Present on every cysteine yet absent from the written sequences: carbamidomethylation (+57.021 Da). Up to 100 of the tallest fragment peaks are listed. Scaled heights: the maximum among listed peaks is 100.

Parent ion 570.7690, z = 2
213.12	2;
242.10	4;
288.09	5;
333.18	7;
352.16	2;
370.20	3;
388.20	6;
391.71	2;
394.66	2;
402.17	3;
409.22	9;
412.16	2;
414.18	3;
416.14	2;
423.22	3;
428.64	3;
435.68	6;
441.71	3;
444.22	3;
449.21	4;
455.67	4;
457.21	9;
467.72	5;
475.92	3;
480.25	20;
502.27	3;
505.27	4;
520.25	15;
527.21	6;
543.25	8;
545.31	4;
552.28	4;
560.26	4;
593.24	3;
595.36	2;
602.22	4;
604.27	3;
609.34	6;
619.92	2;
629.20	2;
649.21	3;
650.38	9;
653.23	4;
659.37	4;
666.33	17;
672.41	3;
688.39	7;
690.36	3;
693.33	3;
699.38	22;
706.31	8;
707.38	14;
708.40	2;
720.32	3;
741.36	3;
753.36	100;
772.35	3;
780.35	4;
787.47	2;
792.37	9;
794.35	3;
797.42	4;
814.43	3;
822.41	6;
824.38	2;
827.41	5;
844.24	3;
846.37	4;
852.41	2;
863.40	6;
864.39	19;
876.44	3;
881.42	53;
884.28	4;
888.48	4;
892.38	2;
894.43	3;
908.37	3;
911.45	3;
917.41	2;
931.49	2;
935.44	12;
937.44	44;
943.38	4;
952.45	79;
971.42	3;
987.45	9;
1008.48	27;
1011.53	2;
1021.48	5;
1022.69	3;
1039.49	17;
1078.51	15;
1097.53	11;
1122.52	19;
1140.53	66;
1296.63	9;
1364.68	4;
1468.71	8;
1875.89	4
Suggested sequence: TSAQSWFADK
Reliability: 0.99
PTMs: none
Molecular formula: C51H73N13O17
Calculated mass: 1139.5247 Da
Explained intensity: 41%
Backbone bonds with an ion: 7 of 9
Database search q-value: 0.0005
Neutral mass: 1139.523 Da
Order taken from the database: A8-K10
Peak annotations:
333.18: y(3)
480.25: y(4)
666.33: y(5)
753.36: y(6)
881.42: y(7)
952.45: y(8)
1039.49: y(9)
520.25: y(9)(2+)
863.40: y(7)-H2O
864.39: y(7)-NH3
935.44: y(8)-NH3
467.72: y(8)-H2O(2+)
1021.48: y(9)-H2O
457.21: b(5)-H2O

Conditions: The specimen is from Phytophthora nicotianae. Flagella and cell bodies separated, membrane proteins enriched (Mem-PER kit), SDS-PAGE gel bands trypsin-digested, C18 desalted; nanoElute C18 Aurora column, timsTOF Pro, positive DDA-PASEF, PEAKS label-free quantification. Digestion was done with trypsin. The instrument was timsTOF Pro.